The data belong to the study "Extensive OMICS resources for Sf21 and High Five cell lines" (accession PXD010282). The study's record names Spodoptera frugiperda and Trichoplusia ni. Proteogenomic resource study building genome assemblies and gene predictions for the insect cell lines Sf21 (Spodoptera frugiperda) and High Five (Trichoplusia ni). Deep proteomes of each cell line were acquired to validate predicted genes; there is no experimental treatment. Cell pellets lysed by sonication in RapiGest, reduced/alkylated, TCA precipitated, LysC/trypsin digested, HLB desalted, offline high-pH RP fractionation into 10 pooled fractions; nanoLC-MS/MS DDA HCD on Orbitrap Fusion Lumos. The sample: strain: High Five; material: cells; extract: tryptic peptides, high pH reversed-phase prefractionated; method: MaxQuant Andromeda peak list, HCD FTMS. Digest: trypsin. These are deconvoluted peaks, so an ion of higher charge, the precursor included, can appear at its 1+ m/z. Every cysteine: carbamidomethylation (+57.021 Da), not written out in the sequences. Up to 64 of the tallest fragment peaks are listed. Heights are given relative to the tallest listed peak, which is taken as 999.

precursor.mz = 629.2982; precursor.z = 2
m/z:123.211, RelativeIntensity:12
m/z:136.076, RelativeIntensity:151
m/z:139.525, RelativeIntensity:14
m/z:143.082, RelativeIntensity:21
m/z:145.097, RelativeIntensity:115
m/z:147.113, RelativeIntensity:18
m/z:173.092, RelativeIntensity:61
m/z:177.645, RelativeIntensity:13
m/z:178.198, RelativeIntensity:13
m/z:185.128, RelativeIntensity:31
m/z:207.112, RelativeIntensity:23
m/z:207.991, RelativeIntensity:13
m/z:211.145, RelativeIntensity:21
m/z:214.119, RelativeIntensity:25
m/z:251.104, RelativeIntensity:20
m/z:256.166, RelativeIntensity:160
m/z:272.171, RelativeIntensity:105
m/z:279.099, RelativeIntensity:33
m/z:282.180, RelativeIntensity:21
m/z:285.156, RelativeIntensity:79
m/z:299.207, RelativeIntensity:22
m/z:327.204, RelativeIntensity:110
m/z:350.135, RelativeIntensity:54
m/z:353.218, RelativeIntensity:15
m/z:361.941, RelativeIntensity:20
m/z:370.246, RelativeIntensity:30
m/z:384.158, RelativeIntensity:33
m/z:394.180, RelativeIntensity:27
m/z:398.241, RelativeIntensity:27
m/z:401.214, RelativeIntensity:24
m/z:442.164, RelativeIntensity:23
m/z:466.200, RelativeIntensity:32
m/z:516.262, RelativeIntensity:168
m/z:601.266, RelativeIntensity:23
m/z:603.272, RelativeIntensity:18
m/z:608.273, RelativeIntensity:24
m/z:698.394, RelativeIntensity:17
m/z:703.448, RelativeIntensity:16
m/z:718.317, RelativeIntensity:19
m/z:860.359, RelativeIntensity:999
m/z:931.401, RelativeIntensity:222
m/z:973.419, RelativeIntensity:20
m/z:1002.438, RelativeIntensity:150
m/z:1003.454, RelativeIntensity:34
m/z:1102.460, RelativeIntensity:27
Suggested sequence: AALAAPCSDEPR
Match confidence: 99%
Chemical formula: C51H84N16O19S
Share of listed intensity explained: 63%
Cleavages seen: 7 of 11
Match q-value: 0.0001
From protein: Palmitoyltransferase (LOC113501304, A0A7E5WDG0)
Residues whose order the peaks leave open: P6-C7, S8-D9, P11-R12
Identified fragments: 143.082 is b2 | 185.128 is internal AL | 256.166 is b3 | 272.171 is y2 | 299.207 is a4 | 327.204 is b4 | 353.218 is internal LAAP | 370.246 is a5 | 398.241 is b5 | 401.214 is y3 | 466.200 is y8 2+ | 603.272 is y5 | 860.359 is y7 | 931.401 is y8 | 1002.438 is y9